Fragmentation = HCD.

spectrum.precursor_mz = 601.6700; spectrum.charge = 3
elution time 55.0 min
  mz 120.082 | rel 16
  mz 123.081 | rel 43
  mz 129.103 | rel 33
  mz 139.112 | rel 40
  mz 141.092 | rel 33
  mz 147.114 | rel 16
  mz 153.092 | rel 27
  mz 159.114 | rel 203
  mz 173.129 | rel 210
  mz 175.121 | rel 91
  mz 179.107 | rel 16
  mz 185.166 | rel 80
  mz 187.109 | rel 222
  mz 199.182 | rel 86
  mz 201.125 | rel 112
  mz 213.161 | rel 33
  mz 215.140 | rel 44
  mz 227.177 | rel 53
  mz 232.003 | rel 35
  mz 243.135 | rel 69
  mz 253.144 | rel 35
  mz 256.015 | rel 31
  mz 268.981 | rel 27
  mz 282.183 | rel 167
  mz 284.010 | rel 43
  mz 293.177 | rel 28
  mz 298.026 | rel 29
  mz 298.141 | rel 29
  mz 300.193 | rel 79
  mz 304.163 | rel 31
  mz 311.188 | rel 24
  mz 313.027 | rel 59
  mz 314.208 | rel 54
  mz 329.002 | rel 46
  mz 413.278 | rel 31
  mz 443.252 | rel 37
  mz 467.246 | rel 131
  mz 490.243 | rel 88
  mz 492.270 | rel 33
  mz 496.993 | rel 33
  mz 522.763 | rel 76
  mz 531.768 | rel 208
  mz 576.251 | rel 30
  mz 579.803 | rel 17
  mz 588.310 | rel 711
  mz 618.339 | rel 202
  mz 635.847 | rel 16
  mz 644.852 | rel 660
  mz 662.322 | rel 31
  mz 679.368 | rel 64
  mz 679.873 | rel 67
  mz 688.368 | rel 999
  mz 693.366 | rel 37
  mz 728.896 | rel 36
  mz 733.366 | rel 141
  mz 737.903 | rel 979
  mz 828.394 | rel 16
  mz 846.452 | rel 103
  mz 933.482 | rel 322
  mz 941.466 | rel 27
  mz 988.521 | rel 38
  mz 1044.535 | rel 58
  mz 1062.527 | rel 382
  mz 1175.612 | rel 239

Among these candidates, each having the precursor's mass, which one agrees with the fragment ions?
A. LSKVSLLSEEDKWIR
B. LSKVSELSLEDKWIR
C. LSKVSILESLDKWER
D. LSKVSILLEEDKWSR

C; LSKVSILESLDKWER. The matched b and y ions number 10 for A, 6 for B, 16 for C and 9 for D.

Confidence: fairly confident, 90%
Assigned peaks:
* 175.121 = y1
* 304.163 = y2
* 490.243 = y3
* 618.339 = y4
* 733.366 = y5
* 846.452 = y6
* 933.482 = y7
* 467.246 = y7 2+
* 1062.527 = y8
* 531.768 = y8 2+
* 1175.612 = y9
* 588.310 = y9 2+
* 644.852 = y10 2+
* 688.368 = y11 2+
* 737.903 = y12 2+
* 492.270 = y12 3+
* 201.125 = b2
* 522.763 = y8-H2O 2+
* 635.847 = y10-H2O 2+
* 679.368 = y11-H2O 2+
* 728.896 = y12-H2O 2+
* 173.129 = a2
* 159.114 = int. VS-CO
* 187.109 = int. VS
* 199.182 = int. IL-CO
* 215.140 = int. LE-CO
* 227.177 = int. IL
* 243.135 = int. LE
* 282.183 = int. VSI-H2O
* 300.193 = int. VSI
* 314.208 = int. SIL
* 413.278 = int. VSIL
* 443.252 = int. SILE
* 679.873 = y11-H2O 2+ M+1